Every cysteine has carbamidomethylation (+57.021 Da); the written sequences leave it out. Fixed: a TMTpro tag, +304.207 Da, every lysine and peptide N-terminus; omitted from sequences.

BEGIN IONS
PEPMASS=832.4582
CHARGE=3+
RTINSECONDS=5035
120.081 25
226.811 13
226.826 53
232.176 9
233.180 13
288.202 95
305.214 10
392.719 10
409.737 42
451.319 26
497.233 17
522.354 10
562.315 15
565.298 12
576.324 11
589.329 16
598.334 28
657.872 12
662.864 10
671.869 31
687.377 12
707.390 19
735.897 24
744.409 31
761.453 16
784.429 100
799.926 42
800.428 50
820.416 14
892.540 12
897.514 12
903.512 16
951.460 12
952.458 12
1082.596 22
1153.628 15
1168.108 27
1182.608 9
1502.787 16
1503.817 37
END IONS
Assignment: IREDYLTFAGQLPGNLDIR
Reliability: confident
Modified residues: only the fixed ones
Chemical formula: C106[13C]7H180N28[15N]2O33
Monoisotopic mass: 2494.3505 Da
Precursor mass error: +0.9 ppm
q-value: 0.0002
Peak annotations:
120.081	imm F
288.202	y2
305.214	intact tag
392.719	y7++
409.737	b4++
497.233	PGNLD internal
589.329	b7-H2O++
598.334	b7++
662.864	b8-H2O++
671.869	b8++
687.377	y6
707.390	b9++
735.897	b10++
784.429	y7
799.926	b11++
800.428	b11++ iso1
897.514	y8
1082.596	y10
1153.628	y11

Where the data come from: Protease: trypsin. Spectrometer: Orbitrap Fusion Lumos.